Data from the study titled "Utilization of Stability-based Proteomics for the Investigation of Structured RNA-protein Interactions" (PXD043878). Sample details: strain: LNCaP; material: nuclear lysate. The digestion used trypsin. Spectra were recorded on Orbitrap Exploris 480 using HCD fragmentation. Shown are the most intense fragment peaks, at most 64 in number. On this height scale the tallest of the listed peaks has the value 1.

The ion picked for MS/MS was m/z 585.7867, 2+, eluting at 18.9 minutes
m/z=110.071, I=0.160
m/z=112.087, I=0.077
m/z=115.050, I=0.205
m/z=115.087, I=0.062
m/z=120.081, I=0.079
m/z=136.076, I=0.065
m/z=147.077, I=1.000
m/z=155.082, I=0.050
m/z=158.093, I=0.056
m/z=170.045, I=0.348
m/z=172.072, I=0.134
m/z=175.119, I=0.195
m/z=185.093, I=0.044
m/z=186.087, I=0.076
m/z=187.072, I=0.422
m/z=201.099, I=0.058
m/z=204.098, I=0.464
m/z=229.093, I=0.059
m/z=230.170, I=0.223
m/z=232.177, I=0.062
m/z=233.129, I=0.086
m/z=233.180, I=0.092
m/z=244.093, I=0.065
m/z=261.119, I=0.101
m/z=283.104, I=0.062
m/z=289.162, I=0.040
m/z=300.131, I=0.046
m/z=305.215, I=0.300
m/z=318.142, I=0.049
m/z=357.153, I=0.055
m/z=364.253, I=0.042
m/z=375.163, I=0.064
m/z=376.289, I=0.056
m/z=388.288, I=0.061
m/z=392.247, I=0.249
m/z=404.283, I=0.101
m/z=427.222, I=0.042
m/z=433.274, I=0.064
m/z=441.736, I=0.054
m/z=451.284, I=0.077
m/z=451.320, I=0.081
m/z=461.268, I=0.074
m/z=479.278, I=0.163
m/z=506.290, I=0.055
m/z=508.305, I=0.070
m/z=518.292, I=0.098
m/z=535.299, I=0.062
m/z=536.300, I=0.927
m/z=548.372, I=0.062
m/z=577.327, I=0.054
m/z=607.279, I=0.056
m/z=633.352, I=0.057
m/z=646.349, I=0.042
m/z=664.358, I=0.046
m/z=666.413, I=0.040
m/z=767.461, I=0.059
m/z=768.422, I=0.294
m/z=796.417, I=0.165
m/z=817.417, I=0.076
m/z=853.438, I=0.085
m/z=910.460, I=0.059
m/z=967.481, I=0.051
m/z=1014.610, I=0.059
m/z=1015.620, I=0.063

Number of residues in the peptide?
10 residues.

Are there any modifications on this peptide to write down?
Yes, list a TMTpro tag on the N-terminus.

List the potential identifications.
[+304.2071]-SSGPYGGGGQ
Probability correct: 0.99

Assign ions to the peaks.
{"y1": 147.08, "b3": 536.30, "y2": 204.10, "y2-NH3": 187.07, "tag ion": 305.22, "a5": 768.42, "b1": 392.25, "internal-GG": 115.05, "b5": 796.42, "b2": 479.28, "internal-GGG": 172.07, "y3": 261.12, "b3-H2O": 518.29, "b6": 853.44, "a2": 451.28, "y2-H2O": 186.09, "b2-H2O": 461.27, "a3": 508.31, "Imm-Y": 136.08, "y3-NH3": 244.09, "y5": 375.16, "internal-GGGG": 229.09, "b7": 910.46, "b4": 633.35, "b8": 967.48, "internal-GP": 155.08, "y4": 318.14, "y4-H2O": 300.13, "a1": 364.25}

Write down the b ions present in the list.
b1, b2, b3, b4, b5, b6, b7 and b8.